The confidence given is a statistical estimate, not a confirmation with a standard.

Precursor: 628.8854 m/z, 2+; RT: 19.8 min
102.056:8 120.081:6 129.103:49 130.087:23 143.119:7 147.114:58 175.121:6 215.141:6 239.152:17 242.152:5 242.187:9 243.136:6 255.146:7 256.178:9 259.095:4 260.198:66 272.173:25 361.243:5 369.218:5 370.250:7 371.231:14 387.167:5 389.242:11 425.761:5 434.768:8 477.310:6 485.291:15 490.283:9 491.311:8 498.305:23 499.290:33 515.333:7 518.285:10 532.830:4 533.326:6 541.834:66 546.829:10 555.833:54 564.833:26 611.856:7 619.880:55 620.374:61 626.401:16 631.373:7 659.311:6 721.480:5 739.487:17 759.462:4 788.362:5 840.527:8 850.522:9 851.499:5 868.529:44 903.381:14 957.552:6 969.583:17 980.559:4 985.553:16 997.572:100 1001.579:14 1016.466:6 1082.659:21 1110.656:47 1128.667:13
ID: VRLEKLEELK, high, 99%
Theoretical neutral mass: 1255.7500 Da
Mass error: +5.0 ppm
Matched intensity: 74%
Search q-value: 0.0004
Protein: Lysine--tRNA ligase (lysS, A0A1M6JXT7)
Residues: 20-29
Precursor neutral mass: 1255.756 Da
Annotated peaks: 102.06 imm. E; 129.10 y1-18; 130.09 y1-17; 147.11 y1; 215.14 internal-LE-28; 239.15 b2-17; 242.19 y2-18; 243.14 internal-LE; 256.18 b2; 259.10 internal-EE; 260.20 y2; 361.24 b6-18^2; 370.25 b6^2; 371.23 y3-18; 389.24 y3; 425.76 b7-18^2; 434.77 b7^2; 490.28 b8-18^2; 498.31 b4; 499.29 b8^2; 518.29 y4; 546.83 b9-18^2; 555.83 b9^2; 619.88 p-18^2; 620.37 p-17^2; 626.40 b5; 631.37 y5; 721.48 b6-18; 739.49 b6; 759.46 y6; 850.52 b7-18; 851.50 b7-17; 868.53 b7; 969.58 a8; 997.57 b8; 1082.66 a9; 1110.66 b9

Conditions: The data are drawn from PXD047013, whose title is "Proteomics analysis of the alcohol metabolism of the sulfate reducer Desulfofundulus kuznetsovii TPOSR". Sample origin: Desulfofundulus sp. TPOSR. Proteins were proteolysed with trypsin. Mass spectrometer: Orbitrap Exploris 480. Fragmentation method: HCD.